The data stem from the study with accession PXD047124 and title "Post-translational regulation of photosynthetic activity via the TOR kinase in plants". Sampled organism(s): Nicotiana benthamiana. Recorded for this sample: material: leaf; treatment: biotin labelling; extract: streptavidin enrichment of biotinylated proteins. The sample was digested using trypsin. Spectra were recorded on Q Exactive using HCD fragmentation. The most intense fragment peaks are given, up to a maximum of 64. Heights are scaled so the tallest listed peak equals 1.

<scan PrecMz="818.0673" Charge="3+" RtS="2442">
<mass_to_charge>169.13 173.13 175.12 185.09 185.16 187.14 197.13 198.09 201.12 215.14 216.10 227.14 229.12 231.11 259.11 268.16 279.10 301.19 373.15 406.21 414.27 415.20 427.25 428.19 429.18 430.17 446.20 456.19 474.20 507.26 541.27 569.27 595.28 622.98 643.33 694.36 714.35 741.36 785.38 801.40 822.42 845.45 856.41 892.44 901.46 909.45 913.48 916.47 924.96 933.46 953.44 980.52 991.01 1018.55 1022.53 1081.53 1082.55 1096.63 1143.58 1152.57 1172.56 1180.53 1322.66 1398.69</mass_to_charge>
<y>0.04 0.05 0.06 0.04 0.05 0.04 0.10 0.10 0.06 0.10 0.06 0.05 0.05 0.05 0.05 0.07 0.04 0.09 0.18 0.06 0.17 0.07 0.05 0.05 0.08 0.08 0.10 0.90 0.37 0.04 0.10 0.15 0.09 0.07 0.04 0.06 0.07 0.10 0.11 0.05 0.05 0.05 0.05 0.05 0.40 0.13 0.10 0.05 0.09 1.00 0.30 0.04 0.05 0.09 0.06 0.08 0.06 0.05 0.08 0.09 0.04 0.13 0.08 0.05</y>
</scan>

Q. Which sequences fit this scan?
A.
#1 [Gln->pyro-Glu]-QFNTIPGLM[Oxidation]EGLAKPDYATC[Carbamidomethyl]VK, 0.99

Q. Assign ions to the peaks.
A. 406.21 y3+ | 507.26 y4+ | 953.44 y8+ | 1081.53 y9+ | 541.27 y9++ | 1152.57 y10+ | 1322.66 y12+ | 933.46 y17++ | 259.11 b2+ | 373.15 b3+ | 474.20 b4+ | 741.36 b7+ | 856.41 b16++ | 901.46 y17-CH4SO++ | 924.96 y17-NH3++ | 456.19 b4-H2O+ | 569.27 b5-H2O+ | 231.11 a2+ | 446.20 a4+ | 187.14 int(TI-CO) | 197.13 int(TI-H2O) | 198.09 int(NT-H2O) | 215.14 int(TI) | 216.10 int(NT) | 268.16 int(IPG) | 279.10 int(DY) | 415.20 int(PGLM[Oxidation])

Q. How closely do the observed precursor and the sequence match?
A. Calculated m/z: 818.0677; error: -0.5 ppm.

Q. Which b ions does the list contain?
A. b2, b3, b4, b7 and b16.